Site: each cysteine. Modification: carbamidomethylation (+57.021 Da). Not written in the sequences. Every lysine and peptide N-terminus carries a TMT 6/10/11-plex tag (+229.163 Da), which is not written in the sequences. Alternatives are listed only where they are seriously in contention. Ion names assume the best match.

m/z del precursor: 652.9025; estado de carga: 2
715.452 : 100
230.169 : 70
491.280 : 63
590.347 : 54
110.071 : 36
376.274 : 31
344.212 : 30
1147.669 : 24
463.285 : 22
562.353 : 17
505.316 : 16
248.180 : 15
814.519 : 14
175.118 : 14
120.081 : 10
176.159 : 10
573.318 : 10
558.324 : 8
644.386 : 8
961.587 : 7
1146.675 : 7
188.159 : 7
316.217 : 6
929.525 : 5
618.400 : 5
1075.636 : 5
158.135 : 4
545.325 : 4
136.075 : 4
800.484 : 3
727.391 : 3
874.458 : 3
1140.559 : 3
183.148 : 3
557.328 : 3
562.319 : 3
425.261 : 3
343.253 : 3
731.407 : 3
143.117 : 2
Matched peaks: {"y1 +K": 376.274, "y2 +E": 505.316, "y3 +I": 618.400, "y4 +P": 715.452, "y5 +V": 814.519, "y6 +F": 961.587, "b1 +N": 344.212, "b2 +F": 491.280, "b3 +V": 590.347, "b5 +PI": 800.484, "b6 +E": 929.525, "b3-17": 573.318, "a1": 316.217, "a2": 463.285, "a3": 562.353, "precursor-17^2": 644.386, "F immonium": 120.081, "cleaved tag": 230.169}
Shortlist:
#1 NFVPIEK (99%)
PTMs: only the fixed ones | Calculated mass: 1303.7906 Da | Mass error: -0.1 ppm | Intensity explained: 74% | Neutral mass: 1303.790 Da | Residues whose order the peaks leave open: none

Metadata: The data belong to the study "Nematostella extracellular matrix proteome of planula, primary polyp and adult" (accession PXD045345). The sample derives from Nematostella vectensis. Sample details: material: decellularized mesoglea (extracellular matrix). Digested with trypsin. The measurements were made on Q Exactive.